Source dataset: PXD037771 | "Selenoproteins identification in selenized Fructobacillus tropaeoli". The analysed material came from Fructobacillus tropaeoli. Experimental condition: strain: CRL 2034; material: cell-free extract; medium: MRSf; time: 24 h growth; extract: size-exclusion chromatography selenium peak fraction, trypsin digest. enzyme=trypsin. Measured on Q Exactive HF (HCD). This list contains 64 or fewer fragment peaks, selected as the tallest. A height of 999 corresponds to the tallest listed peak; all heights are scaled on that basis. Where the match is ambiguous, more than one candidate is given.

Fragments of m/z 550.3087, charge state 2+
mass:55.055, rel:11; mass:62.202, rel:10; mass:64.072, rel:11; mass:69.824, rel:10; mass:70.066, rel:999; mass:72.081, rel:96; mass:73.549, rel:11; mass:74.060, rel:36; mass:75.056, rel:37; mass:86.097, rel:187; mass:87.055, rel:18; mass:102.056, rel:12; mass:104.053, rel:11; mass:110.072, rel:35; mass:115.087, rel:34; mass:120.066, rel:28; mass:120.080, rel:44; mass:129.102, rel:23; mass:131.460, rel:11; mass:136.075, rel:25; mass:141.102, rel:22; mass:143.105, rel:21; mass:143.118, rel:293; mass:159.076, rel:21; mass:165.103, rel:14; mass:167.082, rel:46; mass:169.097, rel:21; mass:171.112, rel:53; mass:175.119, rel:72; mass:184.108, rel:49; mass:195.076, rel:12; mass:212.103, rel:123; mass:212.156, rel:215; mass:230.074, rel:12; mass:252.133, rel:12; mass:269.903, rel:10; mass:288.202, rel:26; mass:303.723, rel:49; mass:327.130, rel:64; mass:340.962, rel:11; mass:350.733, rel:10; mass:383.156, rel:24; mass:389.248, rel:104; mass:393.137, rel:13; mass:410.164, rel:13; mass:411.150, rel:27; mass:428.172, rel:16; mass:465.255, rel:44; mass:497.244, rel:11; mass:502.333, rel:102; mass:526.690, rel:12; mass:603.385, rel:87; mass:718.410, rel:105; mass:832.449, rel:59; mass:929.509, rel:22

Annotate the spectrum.
y1 = 175.119, y2 = 288.202, y3 = 389.248, y4 = 502.333, y5 = 603.385, y6 = 718.410, y7 = 832.449, y8 = 929.509, y8²⁺ = 465.255, b2 = 171.112, a2 = 143.118, PN-CO internal = 184.108, PN internal = 212.103, ND internal = 230.074, PND internal = 327.130, P immonium = 70.066, T immonium = 74.060, L/I immonium = 86.097, N immonium = 87.055

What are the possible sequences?
1) GIPNDTITLR: confident

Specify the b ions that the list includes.
b2.